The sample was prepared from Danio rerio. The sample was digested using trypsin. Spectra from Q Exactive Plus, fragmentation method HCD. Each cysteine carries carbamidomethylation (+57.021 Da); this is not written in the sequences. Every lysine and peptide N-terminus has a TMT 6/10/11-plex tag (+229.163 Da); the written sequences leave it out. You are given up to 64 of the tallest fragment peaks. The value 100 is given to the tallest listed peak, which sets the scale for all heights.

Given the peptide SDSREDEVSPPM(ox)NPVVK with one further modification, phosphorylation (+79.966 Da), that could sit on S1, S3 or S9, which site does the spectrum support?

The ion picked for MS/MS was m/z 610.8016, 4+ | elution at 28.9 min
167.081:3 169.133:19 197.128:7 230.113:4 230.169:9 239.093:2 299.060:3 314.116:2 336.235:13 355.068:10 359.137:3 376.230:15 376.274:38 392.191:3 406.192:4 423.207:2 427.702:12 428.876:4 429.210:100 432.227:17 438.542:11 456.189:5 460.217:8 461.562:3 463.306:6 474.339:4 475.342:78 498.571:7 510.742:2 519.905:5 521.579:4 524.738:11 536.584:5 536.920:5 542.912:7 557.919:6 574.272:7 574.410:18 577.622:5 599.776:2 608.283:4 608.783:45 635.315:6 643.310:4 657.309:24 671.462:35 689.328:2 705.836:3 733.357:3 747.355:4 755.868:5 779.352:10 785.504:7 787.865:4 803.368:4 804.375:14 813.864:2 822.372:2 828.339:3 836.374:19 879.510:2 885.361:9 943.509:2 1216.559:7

There is a fit between b6++ at 460.217, b7++ at 524.738 and b8++ at 574.272 and S9, and none between b6++ at 460.217, b7++ at 524.738 and b8++ at 574.272 and S3. b2 at 432.227, b6++ at 460.217 and b7++ at 524.738: consistent with S9, not with S1. The site is S9: SDSREDEVS(ph)PPM(ox)NPVVK.

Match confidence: 0.99
Identified fragments:
376.27	y1
475.34	y2
574.41	y3
671.46	y4
336.24	y4++
785.50	y5
432.23	b2
460.22	b6++
524.74	b7++
574.27	b8++
828.34	b12++
885.36	b13++
1216.56	b9-H3PO4
608.78	b9-H3PO4++
657.31	b10-H3PO4++
705.84	b11-H3PO4++
779.35	b12-H3PO4++
836.37	b13-H3PO4++
169.13	internal-PV-CO
197.13	internal-PV
359.14	internal-PM(ox)N
456.19	internal-PPM(ox)N
230.17	tag ion